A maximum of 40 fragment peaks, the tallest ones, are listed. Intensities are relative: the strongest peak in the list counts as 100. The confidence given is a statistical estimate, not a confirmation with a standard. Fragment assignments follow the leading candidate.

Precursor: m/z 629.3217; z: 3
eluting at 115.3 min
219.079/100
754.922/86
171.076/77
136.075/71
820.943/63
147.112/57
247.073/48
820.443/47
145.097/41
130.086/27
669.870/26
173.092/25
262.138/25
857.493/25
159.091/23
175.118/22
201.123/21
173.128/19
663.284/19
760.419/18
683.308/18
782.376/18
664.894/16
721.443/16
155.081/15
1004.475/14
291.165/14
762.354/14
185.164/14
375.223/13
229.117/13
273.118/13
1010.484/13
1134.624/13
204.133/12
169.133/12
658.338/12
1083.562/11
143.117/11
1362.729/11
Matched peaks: 130.086 = y1-NH3 | 147.112 = y1 | 155.081 = internal GP | 201.123 = internal LD-CO | 219.079 = a2 | 229.117 = internal LD | 247.073 = b2 | 262.138 = y2 | 375.223 = y3 | 658.338 = y6 | 669.870 = y12++ | 754.922 = y14++ | 820.443 = y15++ | 820.943 = y15++ M+1 | 1083.562 = y10
Match: DMMGLVRPNITGPELDK
Probability: 0.99
Modifications: none
Chemical formula: C80H136N22O26S2
Calculated mass: 1884.9438 Da
Precursor error: -0.3 ppm
Matched intensity: 51%
Backbone bonds with an ion: 8 of 16
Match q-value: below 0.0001
Protein: Secretagogin (SCGN, A0A671TMR7)
Taxon: Sparus aurata

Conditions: Species: Sparus aurata. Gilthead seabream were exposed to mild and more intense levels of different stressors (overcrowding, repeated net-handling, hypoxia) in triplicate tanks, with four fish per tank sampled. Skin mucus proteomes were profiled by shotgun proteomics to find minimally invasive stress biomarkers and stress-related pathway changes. The sample: material: skin mucus; treatment: hypoxia. Enzyme used for proteolysis: trypsin. Instrument = Q Exactive.